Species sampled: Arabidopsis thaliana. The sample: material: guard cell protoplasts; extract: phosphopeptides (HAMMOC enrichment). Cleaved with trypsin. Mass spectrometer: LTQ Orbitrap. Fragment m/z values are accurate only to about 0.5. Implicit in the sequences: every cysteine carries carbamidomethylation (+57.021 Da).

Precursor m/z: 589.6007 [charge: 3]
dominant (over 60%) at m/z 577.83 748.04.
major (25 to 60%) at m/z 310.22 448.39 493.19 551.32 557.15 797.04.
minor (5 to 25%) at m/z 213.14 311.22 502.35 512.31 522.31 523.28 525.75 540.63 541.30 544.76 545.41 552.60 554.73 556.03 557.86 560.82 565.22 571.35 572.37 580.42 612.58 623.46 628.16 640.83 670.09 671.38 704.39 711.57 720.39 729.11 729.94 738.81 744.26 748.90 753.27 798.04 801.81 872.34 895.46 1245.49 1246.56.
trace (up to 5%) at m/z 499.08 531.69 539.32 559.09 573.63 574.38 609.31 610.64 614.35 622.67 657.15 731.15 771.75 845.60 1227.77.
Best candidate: SSSS(+79.97)DLSKPYIPDYK [0.95]
Chemical formula: C75H116N17O30P; Theoretical neutral mass: 1765.7812 Da; Matched intensity: 49%; Cleavages seen: 11 of 14; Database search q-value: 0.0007; Observed mass: 1765.780 Da; Residues whose order the peaks leave open: P9-I11, Y14-K15
Fragment ions: {"y13-H3PO4(2+)": 748.04, "y2": 310.22, "y13(2+)": 797.04, "y7(2+)": 448.39, "parent-H3PO4(3+)": 557.15, "y4": 522.31, "y9(2+)": 556.03, "b11": 1245.49, "y10(2+)": 612.58, "y14(3+)": 560.82, "y11(2+)": 670.09, "y8(2+)": 512.31, "y12-H3PO4(2+)": 704.39, "y7": 895.46, "b11(2+)": 623.46, "b8": 872.34, "b13(2+)": 729.11, "y3(2+)": 213.14, "b7": 744.26, "y4 isotope": 523.28, "y12(2+)": 753.27, "b11 isotope": 1246.56, "b6": 657.15, "b12-H3PO4(2+)": 622.67}